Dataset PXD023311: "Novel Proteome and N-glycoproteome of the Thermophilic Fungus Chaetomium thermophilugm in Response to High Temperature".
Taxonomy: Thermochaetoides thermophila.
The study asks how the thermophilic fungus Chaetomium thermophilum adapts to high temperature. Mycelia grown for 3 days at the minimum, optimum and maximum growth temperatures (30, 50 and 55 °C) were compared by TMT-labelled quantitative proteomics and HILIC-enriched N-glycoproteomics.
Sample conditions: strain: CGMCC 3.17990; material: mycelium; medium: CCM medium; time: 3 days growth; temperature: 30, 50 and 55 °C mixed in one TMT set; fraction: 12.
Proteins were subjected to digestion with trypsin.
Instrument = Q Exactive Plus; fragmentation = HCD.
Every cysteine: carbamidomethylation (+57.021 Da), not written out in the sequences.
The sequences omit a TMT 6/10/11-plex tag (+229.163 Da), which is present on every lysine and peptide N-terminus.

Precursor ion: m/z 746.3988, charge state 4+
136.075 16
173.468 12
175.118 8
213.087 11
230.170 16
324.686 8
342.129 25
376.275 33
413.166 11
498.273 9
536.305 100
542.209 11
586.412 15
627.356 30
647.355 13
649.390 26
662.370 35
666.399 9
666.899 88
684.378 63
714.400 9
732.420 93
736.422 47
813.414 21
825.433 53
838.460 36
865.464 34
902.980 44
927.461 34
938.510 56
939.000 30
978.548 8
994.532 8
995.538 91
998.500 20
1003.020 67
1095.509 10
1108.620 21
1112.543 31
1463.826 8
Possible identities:
1. KLLEFQDMPDEAEIESLCK, secure
Elemental formula: C123[13C]12H219N26[15N]3O41S2
Precursor error: -1.3 ppm
Backbone bonds with an ion: 10 of 18
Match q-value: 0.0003
Protein: MIF4G domain-containing protein (CTHT_0071550, G0SFP0)
Protein positions: 1358-1376
Taxon: Chaetomium thermophilum
Neutral mass: 2981.566 Da
Stretches of unproven order: K1-D7, P9-D10, A12-E13
Fragment assignments:
213.09	int(PD)
230.17	cleaved tag
342.13	int(PDE)
376.28	y1+
413.17	int(PDEA)
536.31	y2+
542.21	int(PDEAE)
649.39	y3+
666.90	b7++
732.42	b8++
736.42	y4+
838.46	b10++
865.46	y5+
902.98	b11++
978.55	y6+
1003.02	b13++
1463.83	b8+